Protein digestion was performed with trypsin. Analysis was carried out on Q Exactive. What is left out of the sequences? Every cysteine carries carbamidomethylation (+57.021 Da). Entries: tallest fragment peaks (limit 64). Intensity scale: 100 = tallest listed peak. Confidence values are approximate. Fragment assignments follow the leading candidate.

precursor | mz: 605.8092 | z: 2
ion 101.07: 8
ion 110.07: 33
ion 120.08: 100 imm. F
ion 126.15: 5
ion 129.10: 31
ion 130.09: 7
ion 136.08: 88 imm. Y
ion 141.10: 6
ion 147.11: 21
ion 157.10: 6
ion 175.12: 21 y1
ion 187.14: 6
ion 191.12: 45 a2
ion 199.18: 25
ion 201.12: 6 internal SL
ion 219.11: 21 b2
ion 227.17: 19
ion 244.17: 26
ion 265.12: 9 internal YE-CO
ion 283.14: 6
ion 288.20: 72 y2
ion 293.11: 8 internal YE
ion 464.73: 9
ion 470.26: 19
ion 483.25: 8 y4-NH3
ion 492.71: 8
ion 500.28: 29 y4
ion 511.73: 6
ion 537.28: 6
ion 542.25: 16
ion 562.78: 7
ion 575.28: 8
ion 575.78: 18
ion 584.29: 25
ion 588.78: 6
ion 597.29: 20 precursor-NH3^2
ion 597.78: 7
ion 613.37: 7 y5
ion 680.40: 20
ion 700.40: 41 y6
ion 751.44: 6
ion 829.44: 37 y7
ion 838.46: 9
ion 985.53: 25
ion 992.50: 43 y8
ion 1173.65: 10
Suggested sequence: AFYESLPDLR, secure
PTMs: none | Monoisotopic mass: 1209.6030 Da | Precursor error: +0.7 ppm | Matched intensity: 58%